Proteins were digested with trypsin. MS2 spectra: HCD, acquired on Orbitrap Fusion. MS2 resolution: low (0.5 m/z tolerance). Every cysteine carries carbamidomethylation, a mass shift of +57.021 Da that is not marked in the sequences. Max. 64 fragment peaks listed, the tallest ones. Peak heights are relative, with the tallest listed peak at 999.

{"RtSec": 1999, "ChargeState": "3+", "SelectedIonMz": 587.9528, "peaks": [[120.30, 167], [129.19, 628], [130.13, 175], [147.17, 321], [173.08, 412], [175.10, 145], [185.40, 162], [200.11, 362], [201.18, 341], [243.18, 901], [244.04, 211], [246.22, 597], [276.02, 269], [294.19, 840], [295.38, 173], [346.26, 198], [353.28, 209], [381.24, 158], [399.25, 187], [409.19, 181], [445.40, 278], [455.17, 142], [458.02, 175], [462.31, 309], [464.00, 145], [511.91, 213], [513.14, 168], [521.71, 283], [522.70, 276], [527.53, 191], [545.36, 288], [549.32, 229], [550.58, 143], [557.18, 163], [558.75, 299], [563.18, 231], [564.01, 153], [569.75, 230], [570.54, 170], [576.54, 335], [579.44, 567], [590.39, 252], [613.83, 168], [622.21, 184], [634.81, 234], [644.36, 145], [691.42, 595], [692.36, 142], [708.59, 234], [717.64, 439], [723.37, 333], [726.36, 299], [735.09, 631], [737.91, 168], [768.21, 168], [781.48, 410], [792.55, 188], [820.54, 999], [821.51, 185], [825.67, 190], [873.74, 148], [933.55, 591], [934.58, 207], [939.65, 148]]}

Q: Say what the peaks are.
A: 129.19 = y1-H2O+, 147.17 = y1+, 173.08 = a2+, 294.19 = y2+, 409.19 = y3+, 464.00 = b8++, 717.64 = y11++, 723.37 = y5+, 735.09 = b12++, 781.48 = y12++

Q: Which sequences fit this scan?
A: AEKDDHETIWKDFK
Probability correct: 0.99

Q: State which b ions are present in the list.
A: b8 and b12.

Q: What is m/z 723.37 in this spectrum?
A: m/z 723.37 is y5+: the last 5 residues (WKDFK), charge 1+.

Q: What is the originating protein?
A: DNA-binding protein (BK022_21500, A0A1S1P0C1), residues 2 to 15.

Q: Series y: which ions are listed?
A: y1, y2, y3, y5, y11 and y12.